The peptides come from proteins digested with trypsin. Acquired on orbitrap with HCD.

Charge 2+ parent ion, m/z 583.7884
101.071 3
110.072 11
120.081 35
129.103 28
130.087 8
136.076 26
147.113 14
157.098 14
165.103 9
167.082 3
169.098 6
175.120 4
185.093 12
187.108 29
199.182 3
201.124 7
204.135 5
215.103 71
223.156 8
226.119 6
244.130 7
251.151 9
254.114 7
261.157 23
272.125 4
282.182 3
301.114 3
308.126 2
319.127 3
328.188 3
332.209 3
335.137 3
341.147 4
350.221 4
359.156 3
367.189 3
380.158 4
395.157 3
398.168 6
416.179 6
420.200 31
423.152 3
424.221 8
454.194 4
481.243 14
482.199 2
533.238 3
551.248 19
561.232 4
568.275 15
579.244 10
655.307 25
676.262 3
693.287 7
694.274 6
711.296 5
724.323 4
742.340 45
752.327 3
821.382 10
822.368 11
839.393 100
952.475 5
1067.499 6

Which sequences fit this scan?
  VDIPSSSGYNK - 0.99

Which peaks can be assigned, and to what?
129.103 [y1-H2O]; 130.087 [y1-NH3]; 136.076 [immonium Y]; 147.113 [y1]; 157.098 [internal PS-CO]; 167.082 [internal PS-H2O]; 185.093 [internal PS]; 187.108 [a2]; 215.103 [b2]; 244.130 [y2-NH3]; 254.114 [internal PSS-H2O]; 261.157 [y2]; 272.125 [internal PSS]; 308.126 [internal SGY]; 319.127 [internal SSSG]; 328.188 [b3]; 335.137 [internal GYN]; 359.156 [internal PSSS]; 395.157 [internal SSGY]; 416.179 [internal PSSSG]; 420.200 [y8++]; 424.221 [y3]; 481.243 [y4]; 551.248 [y5-NH3]; 568.275 [y5]; 579.244 [internal PSSSGY]; 655.307 [y6]; 724.323 [y7-H2O]; 742.340 [y7]; 821.382 [y8-H2O]; 822.368 [y8-NH3]; 839.393 [y8]; 952.475 [y9]; 1067.499 [y10]